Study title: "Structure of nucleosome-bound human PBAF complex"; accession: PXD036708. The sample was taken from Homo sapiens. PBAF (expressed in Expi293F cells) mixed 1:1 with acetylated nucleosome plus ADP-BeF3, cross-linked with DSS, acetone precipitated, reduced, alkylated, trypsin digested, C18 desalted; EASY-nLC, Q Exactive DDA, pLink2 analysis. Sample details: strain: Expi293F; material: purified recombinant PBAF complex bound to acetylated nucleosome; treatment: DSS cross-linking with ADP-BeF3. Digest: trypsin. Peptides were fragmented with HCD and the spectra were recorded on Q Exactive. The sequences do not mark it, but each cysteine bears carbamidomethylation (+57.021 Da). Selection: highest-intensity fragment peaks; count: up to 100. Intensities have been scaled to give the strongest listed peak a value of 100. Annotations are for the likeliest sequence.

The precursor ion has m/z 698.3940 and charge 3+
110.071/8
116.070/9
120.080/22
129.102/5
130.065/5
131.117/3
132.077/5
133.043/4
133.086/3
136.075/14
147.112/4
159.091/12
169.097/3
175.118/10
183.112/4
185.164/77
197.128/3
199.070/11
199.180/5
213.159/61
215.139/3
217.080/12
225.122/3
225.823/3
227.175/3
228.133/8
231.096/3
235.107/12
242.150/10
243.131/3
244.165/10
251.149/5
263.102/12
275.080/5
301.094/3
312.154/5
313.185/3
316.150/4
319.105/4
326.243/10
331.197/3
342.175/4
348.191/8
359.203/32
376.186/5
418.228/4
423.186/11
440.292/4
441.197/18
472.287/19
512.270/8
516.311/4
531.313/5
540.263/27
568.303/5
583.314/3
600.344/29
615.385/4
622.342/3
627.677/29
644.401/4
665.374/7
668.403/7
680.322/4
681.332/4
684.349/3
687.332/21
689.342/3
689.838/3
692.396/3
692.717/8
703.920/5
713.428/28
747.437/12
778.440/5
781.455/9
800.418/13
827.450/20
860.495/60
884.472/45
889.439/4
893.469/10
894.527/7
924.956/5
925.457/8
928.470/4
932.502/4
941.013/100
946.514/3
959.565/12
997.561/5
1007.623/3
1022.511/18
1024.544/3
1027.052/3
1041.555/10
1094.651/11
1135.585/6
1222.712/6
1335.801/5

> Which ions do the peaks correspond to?
147.11 = y(1) | 244.17 = y(2) | 331.20 = y(3) | 418.23 = y(4) | 531.31 = y(5) | 644.40 = y(6) | 781.46 = y(7) | 1007.62 = y(9) | 1094.65 = y(10) | 1222.71 = y(11) | 1335.80 = y(12) | 668.40 = y(12)(2+) | 703.92 = y(13)(2+) | 747.44 = y(14)(2+) | 827.45 = y(15)(2+) | 884.47 = y(16)(2+) | 941.01 = y(17)(2+) | 627.68 = y(17)(3+) | 997.56 = y(18)(2+) | 665.37 = y(18)(3+) | 213.16 = b(2) | 326.24 = b(3) | 129.10 = y(1)-H2O | 313.19 = y(3)-H2O | 932.50 = y(17)-NH3(2+) | 185.16 = a(2) | 692.40 = p-H2O(3+) | 692.72 = p-NH3(3+) | 199.18 = internal-IL-CO | 227.18 = internal-IL | 228.13 = internal-LN | 242.15 = internal-LQ | 251.15 = internal-LH | 275.08 = internal-NC | 301.09 = internal-CSA-H2O | 319.11 = internal-CSA | 110.07 = immonium H | 133.04 = immonium C(cam)

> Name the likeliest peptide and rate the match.
VILNCSALQSLLHLLSSPK (confidence 99%)